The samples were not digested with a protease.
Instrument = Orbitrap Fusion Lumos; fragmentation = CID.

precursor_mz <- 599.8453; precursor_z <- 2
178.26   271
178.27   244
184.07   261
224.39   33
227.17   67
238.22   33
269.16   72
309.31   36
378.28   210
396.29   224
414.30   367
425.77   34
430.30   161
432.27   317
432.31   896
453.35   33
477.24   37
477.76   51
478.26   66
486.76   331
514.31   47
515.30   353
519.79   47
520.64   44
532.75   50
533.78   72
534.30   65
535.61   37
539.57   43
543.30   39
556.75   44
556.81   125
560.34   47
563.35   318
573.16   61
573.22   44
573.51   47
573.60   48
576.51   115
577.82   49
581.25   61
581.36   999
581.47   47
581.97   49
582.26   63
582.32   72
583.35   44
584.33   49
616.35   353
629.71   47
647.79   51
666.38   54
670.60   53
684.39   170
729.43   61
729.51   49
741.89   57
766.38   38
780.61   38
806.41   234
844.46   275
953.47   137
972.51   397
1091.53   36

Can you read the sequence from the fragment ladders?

The neutral mass of the precursor (m/z 599.8453, 2+) is 1197.676 Da.

y ladder, read from the C-terminal end, beginning with water plus a proton (19.018):
y2 269.16: +250.14 = tentatively H + L/I, order unknown
y4 515.30: +246.14 = tentatively F + V, order unknown
y5 616.35: +101.05 = T
y6 729.43: +113.08 = L/I
y7 844.46: +115.03 = D
y8 972.51: +128.05 = Q
MH+ minus the last y ion: 226.17 = possibly L/I + L/I

b series read N-terminus first; origin at a proton (1.007):
b2 227.17: +226.16 = possibly L/I + L/I
b ion 583.35: +356.18 = an open gap
b ion 684.39: +101.04 = T

Together the steps give <gap 226.16>QDLT<gap 246.14><gap 250.14>, with each open stretch written as its mass. L stands for leucine or isoleucine, which have the same mass.

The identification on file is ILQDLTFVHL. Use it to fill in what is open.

226.16 = IL (calculated 226.168)
246.14 = FV (calculated 246.137)
250.14 = HL (calculated 250.143)
The whole peptide comes to 1197.676 Da, against 1197.676 measured.

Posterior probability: 99%
Peak identities: b2 = 227.17, y2 = 269.16, y8-H2O++ = 477.76, y8++ = 486.76, y4 = 515.30, b9++ = 534.30, y9++ = 543.30, b5 = 583.35, y5 = 616.35, b6-H2O = 666.38, b6 = 684.39, y6 = 729.43, y7 = 844.46, y8 = 972.51